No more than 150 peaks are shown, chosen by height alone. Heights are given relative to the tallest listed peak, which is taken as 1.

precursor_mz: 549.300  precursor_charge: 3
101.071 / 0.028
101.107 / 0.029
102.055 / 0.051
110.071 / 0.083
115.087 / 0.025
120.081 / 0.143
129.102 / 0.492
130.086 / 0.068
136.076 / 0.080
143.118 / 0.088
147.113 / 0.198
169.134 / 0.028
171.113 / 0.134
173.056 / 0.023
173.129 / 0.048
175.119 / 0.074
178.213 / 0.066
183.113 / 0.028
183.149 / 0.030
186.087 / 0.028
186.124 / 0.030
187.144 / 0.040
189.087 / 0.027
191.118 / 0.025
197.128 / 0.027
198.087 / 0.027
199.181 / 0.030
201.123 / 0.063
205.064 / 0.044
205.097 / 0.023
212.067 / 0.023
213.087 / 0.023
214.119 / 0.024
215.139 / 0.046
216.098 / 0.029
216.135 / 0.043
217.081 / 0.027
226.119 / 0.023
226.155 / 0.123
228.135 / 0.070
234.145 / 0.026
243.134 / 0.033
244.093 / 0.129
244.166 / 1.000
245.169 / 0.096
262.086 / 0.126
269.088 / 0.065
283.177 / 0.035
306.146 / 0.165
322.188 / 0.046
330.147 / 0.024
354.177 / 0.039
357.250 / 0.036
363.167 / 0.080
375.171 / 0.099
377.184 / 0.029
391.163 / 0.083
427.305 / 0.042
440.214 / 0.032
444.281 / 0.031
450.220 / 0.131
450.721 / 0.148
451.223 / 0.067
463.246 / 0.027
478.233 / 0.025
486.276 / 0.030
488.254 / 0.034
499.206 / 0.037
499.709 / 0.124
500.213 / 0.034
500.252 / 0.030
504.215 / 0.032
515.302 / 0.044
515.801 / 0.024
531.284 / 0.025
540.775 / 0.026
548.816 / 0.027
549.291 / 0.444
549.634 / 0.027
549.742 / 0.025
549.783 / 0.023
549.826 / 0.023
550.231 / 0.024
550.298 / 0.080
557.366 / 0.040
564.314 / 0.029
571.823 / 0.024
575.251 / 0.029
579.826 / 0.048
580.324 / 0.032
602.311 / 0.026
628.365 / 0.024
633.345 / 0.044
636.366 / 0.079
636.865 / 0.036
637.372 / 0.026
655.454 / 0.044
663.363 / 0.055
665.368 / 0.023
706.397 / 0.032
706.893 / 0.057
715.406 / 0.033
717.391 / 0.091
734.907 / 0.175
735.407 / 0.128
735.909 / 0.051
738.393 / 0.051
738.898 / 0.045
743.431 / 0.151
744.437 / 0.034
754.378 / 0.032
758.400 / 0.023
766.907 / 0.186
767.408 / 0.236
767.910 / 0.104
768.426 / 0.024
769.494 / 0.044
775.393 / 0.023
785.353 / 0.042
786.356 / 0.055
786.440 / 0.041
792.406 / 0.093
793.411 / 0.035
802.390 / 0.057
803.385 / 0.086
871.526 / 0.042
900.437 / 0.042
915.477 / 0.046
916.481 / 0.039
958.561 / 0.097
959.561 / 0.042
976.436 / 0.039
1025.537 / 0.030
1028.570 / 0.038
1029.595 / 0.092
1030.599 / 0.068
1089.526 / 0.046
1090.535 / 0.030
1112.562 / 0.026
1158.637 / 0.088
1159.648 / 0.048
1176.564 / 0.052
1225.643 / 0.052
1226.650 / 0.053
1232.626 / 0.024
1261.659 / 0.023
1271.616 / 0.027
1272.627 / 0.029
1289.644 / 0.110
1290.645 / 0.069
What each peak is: 147.11 is y1 +K, 244.17 is y2 +P, 357.25 is y3 +I, 444.28 is y4 +S, 557.37 is y5 +I, 743.43 is y7 +GE, 871.53 is y8 +K, 958.56 is y9 +S, 1029.60 is y10 +A, 515.30 is y10++, 1158.64 is y11 +E, 579.83 is y11++, 636.37 is y12++ +I, 738.39 is y14++ +GM[Oxidation], 766.91 is y15++ +G, 171.11 is b2 +LG, 228.14 is b3 +G, 375.17 is b4 +M[Oxidation], 488.25 is b5 +I, 1089.53 is b11, 1289.64 is b13 +IS, 129.10 is y1-H2O, 130.09 is y1-NH3, 226.16 is y2-H2O, 706.40 is y14-CH4SO++, 734.91 is y15-CH4SO++, 1025.54 is b11-CH4SO, 1225.64 is b13-CH4SO, 1272.63 is b13-NH3, 143.12 is a2, 1261.66 is a13, 262.09 is GGM[Oxidation] internal, 101.11 is imm. K, 102.06 is imm. E, 245.17 is y2 iso1, 515.80 is y10++ iso1, 580.32 is y11++ iso1, 636.87 is y12++ iso1, 637.37 is y12++ iso2, 735.41 is y15-CH4SO++ iso1, 735.91 is y15-CH4SO++ iso2, 738.90 is y14++ iso1, 744.44 is y7 iso1, 767.41 is y15++ iso1, 767.91 is y15++ iso2, 959.56 is y9 iso1, 1030.60 is y10 iso1, 1090.54 is b11 iso1, 1159.65 is y11 iso1, 1226.65 is b13-CH4SO iso1, 1290.65 is b13 iso1
Peptide matches:
1. LGGM[Oxidation]IEASKGEISIPK, 99%
PTMs: oxidation on M4 | Calculated monoisotopic mass: 1644.8757 Da | Share of listed intensity explained: 51% | Bonds covered: 14 of 15 | Order not shown by the fragments: G10-E11

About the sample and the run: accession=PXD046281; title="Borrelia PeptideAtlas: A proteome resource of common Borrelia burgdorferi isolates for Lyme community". Sample from Borreliella burgdorferi. Sample conditions: run type: fraction series; strain: B31-5A4; extract: total proteome, high pH reversed-phase fractionation; fraction: fraction 5.